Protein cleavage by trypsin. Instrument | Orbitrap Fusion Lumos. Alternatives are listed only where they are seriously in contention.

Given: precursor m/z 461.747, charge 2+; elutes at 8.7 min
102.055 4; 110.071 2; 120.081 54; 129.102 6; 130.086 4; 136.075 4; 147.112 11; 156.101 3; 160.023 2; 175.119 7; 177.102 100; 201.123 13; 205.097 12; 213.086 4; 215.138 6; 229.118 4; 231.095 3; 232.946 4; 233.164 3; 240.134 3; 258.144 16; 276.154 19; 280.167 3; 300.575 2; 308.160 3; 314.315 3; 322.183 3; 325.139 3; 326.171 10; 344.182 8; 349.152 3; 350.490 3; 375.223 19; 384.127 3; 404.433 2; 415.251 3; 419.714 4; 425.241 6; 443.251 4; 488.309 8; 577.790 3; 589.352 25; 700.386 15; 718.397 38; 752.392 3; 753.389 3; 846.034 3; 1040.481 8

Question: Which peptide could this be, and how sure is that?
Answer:
1) GFETLVEK: 0.99

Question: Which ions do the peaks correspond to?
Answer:
immonium E	102.055
immonium F	120.081
y1-H2O	129.102
y1-NH3	130.086
y1	147.112
a2	177.102
int. VE-CO	201.123
b2	205.097
int. ET-H2O	213.086
int. TL	215.138
int. VE	229.118
int. ET	231.095
y2-H2O	258.144
y2	276.154
int. ETL-H2O	326.171
int. ETL	344.182
y3	375.223
int. ETLV	443.251
y4	488.309
y5	589.352
y6-H2O	700.386
y6	718.397

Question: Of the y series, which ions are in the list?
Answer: y1, y2, y3, y4, y5 and y6.

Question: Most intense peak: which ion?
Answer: m/z 177.102 is due to a2, that is, the first 2 residues (GF), charge 1+, minus CO.